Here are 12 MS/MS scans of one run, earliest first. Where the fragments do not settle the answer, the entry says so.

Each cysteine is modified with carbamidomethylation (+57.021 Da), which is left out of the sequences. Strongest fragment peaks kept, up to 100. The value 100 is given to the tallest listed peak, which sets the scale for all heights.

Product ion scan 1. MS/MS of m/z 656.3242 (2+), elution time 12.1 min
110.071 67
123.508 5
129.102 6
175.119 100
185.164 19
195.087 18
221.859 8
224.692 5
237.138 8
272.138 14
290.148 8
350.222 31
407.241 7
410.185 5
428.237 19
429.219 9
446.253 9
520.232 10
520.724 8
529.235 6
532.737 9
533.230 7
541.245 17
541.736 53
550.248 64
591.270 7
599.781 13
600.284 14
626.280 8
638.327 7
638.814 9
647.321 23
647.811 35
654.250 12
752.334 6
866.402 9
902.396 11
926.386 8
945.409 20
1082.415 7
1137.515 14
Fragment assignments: imm(H) 110.071, y1 175.119, a2 185.164, internal-HG 195.087, y2-H2O 272.138, y2 290.148, b3 350.222, b4 407.241, y3-H2O 428.237, y3-NH3 429.219, y3 446.253, internal-QEDR 529.235, y9-H2O++ 541.245, y9-NH3++ 541.736, y9++ 550.248, y10-NH3++ 591.270, y10++ 599.781, y10++ M+1 600.284, prec-H2O++ 647.321, prec-NH3++ 647.811, b8 866.402, y8-NH3 945.409, b10 1137.515
ID: IVHGSQEDRDR 0.99
Calculated monoisotopic mass: 1310.6327 Da | Mass error: +0.9 ppm | Matched intensity: 81%

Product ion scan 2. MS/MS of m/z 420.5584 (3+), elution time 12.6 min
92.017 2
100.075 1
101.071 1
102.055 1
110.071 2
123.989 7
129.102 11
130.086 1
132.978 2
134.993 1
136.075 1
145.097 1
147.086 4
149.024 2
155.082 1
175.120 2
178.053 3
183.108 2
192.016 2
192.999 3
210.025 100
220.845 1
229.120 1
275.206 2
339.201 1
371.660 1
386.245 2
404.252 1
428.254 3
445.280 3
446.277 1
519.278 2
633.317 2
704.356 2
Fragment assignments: imm(Q) 101.071, imm(E) 102.055, y1-H2O 129.102, y1-NH3 130.086, y2 275.206, b3-H2O 339.201, y3-H2O 386.245, y3 404.252, b4 428.254, y4 519.278, y5 633.317, y6 704.356
ID: KVEAQANDEKK 0.90
Calculated monoisotopic mass: 1258.6517 Da | Mass error: +1.3 ppm | Matched intensity: 18%

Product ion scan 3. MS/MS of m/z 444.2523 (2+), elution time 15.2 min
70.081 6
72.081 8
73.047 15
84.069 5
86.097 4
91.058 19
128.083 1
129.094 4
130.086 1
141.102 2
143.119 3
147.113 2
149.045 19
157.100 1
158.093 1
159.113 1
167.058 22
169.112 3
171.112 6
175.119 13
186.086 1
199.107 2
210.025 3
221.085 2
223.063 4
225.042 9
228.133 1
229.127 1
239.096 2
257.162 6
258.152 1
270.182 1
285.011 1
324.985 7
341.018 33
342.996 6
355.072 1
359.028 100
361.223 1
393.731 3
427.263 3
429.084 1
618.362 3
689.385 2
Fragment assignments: imm(V) 72.081, imm(L/I) 86.097, y1-NH3 158.093, a2 171.112, y1 175.119, b2 199.107, y3 361.223, y8++ 393.731, y6 618.362, y7 689.385
ID: TPAGSIVSR 0.90
Calculated monoisotopic mass: 886.4872 Da | Mass error: +3.2 ppm | Matched intensity: 13%

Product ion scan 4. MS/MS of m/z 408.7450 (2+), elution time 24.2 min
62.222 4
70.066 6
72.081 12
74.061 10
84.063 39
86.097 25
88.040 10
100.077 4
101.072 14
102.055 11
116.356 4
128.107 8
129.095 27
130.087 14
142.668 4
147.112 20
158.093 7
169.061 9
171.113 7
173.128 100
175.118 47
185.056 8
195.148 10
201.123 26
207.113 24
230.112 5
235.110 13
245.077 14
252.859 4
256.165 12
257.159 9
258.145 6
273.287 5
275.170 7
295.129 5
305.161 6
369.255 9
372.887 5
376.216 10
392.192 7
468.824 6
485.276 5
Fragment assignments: imm(V) 72.081, a1 74.061, imm(L/I) 86.097, imm(E) 102.055, y1-NH3 130.087, y1 147.112, a2 173.128, b2 201.123, b3 258.145
ID: TVGAVIEK 0.70

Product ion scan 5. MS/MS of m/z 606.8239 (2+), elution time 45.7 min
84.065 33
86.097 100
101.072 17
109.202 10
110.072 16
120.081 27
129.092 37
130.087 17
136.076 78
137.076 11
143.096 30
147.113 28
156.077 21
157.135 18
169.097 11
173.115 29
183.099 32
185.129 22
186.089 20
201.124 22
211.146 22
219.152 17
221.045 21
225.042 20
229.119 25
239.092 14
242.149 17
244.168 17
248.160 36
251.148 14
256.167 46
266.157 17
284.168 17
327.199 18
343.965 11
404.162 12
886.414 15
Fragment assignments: imm(L/I) 86.097, imm(H) 110.072, y1-NH3 130.087, y1 147.113, b3 256.167, y2 284.168, b4 327.199
ID: AALALNM[Oxidation]DIHK 0.45 or AALALNM[Oxidation]DLHK 0.45

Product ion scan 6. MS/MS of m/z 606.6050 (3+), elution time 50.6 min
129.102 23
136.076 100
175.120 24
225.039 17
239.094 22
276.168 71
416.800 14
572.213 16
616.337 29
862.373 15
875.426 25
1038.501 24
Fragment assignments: imm(Y) 136.076, y1 175.120, y2 276.168, y8 875.426, y9 1038.501
ID: YDDAMALYGSDKPDTR 0.90
Calculated monoisotopic mass: 1816.7938 Da | Mass error: -0.3 ppm | Matched intensity: 64%

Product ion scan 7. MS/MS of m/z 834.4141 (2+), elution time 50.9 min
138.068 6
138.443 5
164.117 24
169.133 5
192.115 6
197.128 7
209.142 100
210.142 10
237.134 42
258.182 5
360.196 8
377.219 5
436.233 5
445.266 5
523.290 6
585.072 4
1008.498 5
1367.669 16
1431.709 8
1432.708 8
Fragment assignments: internal-VP-CO 169.133, internal-VP 197.128, a2 209.142, a2 M+1 210.142, b2 237.134, y12 1431.709, y12 M+1 1432.708
ID: HVPVYIQEDM[Oxidation]VGHK 0.60

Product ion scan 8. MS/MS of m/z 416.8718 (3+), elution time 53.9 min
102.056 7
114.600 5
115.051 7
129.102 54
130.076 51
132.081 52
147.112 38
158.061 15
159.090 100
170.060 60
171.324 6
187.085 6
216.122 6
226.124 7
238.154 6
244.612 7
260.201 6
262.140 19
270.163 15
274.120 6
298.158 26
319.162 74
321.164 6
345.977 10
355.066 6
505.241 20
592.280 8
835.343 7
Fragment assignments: imm(E) 102.056, y1-H2O 129.102, y1 147.112, imm(W) 159.090, y4-NH3++ 244.612, y2 262.140, internal-SW 274.120, b2-NH3 298.158, y3 319.162, y4 505.241, y5 592.280
ID: WKVENSWGDK 0.99
Calculated monoisotopic mass: 1247.5935 Da | Mass error: +0.1 ppm | Matched intensity: 57%

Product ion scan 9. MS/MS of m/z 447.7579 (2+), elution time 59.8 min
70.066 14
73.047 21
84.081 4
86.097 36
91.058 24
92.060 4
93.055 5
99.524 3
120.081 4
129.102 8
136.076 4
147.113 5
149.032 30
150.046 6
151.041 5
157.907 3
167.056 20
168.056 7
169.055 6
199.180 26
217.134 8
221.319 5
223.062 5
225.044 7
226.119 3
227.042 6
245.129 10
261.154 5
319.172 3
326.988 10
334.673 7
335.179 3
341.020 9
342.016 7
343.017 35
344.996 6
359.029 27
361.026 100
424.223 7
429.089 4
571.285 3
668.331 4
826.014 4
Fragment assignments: imm(P) 70.066, imm(K-NH3) 84.081, imm(L/I) 86.097, imm(F) 120.081, y1-H2O 129.102, imm(Y) 136.076, y1 147.113, a2 199.180, y2 261.154, y5++ 334.673, y3 424.223, y4 571.285, y5 668.331
ID: LIPFYNK 0.50 or LLPFYNK 0.50

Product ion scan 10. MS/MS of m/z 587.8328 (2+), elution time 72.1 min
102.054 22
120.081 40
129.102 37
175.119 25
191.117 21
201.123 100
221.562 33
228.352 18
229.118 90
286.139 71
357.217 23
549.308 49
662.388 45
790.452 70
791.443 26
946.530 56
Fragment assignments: imm(E) 102.054, imm(F) 120.081, y1 175.119, a2 201.123, b2 229.118, b3 286.139, y4 549.308, y5 662.388, y6 790.452, y8 946.530
ID: VEGVQLFNIR 0.99
Calculated monoisotopic mass: 1173.6506 Da | Mass error: +0.4 ppm | Matched intensity: 78%

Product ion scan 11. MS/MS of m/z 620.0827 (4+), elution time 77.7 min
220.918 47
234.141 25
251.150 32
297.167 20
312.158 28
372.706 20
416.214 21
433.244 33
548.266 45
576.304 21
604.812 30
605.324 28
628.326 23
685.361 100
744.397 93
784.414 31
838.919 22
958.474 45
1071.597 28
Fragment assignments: y2 234.141, internal-IH 251.150, y4-NH3 416.214, y4 433.244, y5 548.266, y11++ 604.812, b6 628.326, b7 685.361, y7 744.397, b8 784.414, y15-NH3++ 838.919, y9 958.474
ID: KALEADGVQFPIHLDVPVDQASK 0.90
Calculated monoisotopic mass: 2476.2962 Da | Mass error: +2.2 ppm | Matched intensity: 72%

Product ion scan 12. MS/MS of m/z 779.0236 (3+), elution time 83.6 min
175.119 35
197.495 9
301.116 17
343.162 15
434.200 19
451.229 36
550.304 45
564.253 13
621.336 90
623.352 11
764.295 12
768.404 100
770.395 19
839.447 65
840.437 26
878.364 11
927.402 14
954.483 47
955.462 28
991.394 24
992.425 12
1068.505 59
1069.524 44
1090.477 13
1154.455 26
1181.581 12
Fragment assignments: y1 175.119, internal-NDA 301.116, b4 343.162, y3-NH3 434.200, y3 451.229, y4 550.304, y5 621.336, y6 768.404, y7 839.447, b9-CH4SO 927.402, y8 954.483, b9 991.394, y9 1068.505, b10 1154.455, y10 1181.581
ID: AGVDM[Oxidation]EKEDYLNDAFAVFER 0.99
Calculated monoisotopic mass: 2334.0474 Da | Mass error: +0.7 ppm | Matched intensity: 75%

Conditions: Species listed for the study: Streptococcus pneumoniae TIGR4 and Streptococcus pneumoniae D39. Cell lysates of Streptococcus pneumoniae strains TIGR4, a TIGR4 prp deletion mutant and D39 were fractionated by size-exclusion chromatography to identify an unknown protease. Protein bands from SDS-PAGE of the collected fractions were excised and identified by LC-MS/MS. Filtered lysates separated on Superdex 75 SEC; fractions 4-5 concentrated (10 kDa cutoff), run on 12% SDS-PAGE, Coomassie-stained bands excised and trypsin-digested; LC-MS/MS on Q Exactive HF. Experimental condition: strain: TIGR4; genotype: wild type; material: cell lysate; extract: size-exclusion fractions 4-5, >10 kDa, SDS-PAGE band. Protease used: trypsin. The instrument was Q Exactive HF.